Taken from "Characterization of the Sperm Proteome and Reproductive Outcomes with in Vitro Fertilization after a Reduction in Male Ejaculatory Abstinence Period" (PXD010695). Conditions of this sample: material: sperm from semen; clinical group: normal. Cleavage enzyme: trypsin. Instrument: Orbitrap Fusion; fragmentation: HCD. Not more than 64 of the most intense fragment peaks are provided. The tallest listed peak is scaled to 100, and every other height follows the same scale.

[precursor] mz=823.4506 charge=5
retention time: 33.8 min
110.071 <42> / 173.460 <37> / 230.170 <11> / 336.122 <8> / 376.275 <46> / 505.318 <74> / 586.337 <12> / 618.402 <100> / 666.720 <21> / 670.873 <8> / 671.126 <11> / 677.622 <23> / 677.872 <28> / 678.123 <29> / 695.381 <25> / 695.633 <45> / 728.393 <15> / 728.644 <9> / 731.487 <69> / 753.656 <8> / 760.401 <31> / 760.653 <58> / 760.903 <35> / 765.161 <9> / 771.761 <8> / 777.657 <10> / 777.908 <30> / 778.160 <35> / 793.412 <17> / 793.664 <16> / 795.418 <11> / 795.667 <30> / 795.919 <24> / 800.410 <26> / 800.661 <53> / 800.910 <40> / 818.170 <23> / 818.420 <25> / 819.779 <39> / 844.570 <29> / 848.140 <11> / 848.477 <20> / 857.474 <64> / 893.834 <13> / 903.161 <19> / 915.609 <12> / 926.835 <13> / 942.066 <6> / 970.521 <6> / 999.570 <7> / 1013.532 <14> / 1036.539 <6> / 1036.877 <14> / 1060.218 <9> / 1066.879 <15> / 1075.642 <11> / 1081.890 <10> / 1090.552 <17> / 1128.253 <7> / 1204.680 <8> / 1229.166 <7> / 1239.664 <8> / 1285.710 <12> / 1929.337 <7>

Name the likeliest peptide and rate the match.
[TMT6plex]-LQDIK[TMT6plex]K[TMT6plex]PEQDDWESGLHAMEC[Carbamidomethyl]ALLLEK[TMT6plex] - 99%

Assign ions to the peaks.
110.071 (immonium H); 230.170 (tag ion); 376.275 (y1); 505.318 (y2); 586.337 (b3); 618.402 (y3); 666.720 (b11^3); 731.487 (y4); 771.761 (b13^3); 819.779 (b15^3); 844.570 (y5); 903.161 (b17^3); 915.609 (y6); 926.835 (b18^3); 942.066 (b10^2); 970.521 (b19^3); 999.570 (b11^2); 1013.532 (b20^3); 1066.879 (b21^3); 1075.642 (y7); 1090.552 (b22^3); 1128.253 (b23^3); 1204.680 (y8); 1229.166 (b15^2); 1285.710 (b16^2)

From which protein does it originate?
Ferritin, mitochondrial (FTMT, Q8N4E7), residues 142 to 168.

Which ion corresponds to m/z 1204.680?
Ion: y8. m/z: 1204.680. Corresponds to the last 8 residues (ECALLLEK), charge 1+.